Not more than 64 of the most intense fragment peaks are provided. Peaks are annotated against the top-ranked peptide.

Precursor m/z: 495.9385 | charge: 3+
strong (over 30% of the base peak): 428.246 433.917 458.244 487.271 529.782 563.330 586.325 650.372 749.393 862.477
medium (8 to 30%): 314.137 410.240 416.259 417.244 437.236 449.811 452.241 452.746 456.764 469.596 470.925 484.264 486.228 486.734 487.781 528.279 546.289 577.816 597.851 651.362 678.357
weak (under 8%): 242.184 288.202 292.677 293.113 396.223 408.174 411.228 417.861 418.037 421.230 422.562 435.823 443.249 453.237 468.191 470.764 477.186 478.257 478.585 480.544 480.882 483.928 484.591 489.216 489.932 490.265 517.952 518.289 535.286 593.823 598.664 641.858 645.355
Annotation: 288.202 y2+ +RL | 417.244 y3+ +E | 546.289 y4+ +E | 645.355 y5+ +V | 529.782 y8++ +REQ | 586.325 y9++ +L | 650.372 y10++ +K | 433.917 y10+++ | 428.246 b4+ | 292.677 b5++ +R | 421.230 b7++ +EQ | 470.764 b8++ +V | 535.286 b9++ +E | 528.279 y4-H2O+ | 577.816 y9-NH3++ | 641.858 y10-NH3++ | 410.240 b4-H2O+ | 411.228 b4-NH3+ | 489.932 p-H2O+++ | 490.265 p-NH3+++
Best candidate: GEKLREQVEERL
Match confidence: 99%
PTMs: none; Elemental formula: C62H108N20O22; Error: -0.7 ppm; Cleavages seen: 8 of 11

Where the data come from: Sample source (organism): Homo sapiens. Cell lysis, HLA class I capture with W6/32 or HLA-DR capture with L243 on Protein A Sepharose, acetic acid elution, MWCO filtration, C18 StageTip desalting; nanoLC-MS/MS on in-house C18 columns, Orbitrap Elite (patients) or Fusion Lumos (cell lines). Experimental condition: material: peripheral blood mononuclear cells; clinical group: acute myeloid leukemia; extract: HLA-bound peptides (immunoprecipitation). Keep in mind that nobody digested this sample with a protease before measuring it. Fragmented by CID.